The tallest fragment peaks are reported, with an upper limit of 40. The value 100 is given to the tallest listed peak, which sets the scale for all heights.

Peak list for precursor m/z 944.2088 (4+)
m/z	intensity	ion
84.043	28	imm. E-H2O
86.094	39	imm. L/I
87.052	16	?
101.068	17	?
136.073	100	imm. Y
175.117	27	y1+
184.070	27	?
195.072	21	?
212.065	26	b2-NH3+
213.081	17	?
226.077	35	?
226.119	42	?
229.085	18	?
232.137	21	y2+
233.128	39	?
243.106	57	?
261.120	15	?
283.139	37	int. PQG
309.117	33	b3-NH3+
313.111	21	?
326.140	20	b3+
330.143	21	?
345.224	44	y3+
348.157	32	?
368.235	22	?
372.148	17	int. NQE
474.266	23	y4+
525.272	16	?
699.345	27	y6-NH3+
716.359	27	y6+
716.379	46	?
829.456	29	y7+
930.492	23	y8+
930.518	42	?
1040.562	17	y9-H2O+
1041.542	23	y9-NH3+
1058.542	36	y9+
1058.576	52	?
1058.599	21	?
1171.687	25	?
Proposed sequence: NNPYSPQGIETNYYLNQNSYNQIQTINQELGR
Confidence: uncertain, 55%
Alternative assignments: NNPYSPQGIETNYYLNQNTYNQVQTINQELGR (outside chance, 35%)
The fragments do not clearly separate these candidates.

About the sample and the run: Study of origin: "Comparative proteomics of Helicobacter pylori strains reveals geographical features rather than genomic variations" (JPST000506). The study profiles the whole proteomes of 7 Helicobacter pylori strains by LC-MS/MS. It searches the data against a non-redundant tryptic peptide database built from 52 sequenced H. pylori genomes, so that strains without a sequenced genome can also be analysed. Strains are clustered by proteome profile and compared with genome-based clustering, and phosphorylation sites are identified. Bacterial cell lysates digested with trypsin, with phosphopeptide analysis; LC-MS/MS on Q Exactive and TripleTOF 5600 instruments. Experimental condition: organism: Helicobacter pylori. Protein digestion was performed with trypsin.